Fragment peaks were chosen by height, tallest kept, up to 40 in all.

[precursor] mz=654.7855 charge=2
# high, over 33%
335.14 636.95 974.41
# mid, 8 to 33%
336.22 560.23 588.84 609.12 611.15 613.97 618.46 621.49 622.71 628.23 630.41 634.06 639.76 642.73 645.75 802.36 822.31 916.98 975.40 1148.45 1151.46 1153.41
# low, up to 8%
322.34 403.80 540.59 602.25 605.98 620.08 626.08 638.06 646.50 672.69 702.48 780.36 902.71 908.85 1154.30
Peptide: [+304.2071]-SSC[+57.0215]YGDC[+57.0215]R
Estimated probability: 90%
Mods: a TMTpro tag on the N-terminus, carbamidomethylation on C3 and carbamidomethylation on C7 | Molecular formula: C45[13C]7H82N14[15N]2O19S2 | Calculated mass: 1307.5559 Da | Precursor mass error: +0.4 ppm | Matched intensity: 36% | Bond coverage: 2 of 7 | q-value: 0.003 | From protein: Tetratricopeptide repeat protein 17 (TTC17, Q96AE7) | Protein's organism: Homo sapiens | Stretches of unproven order: S1-Y4, G5-D6, C7-R8
Fragment annotation: {"y2": 335.14, "b4": 802.36, "b6": 974.41, "precursor-H2O++": 645.75, "b6 13C": 975.40}

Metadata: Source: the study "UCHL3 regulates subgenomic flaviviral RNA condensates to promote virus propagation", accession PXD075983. The sample comes from Homo sapiens. The sample: strain: HEK293; material: streptavidin pulldown of cell lysate; extract: biotinylated proteins (BASU proximity labelling, streptavidin enrichment); mixed conditions: ZIKV sfRNA-BoxB or control RNA motif, Zika virus or mock infection. The digesting enzyme was trypsin. MS2 spectra: CID, acquired on Q Exactive HF. Expect fragment mass errors of up to 0.5 m/z.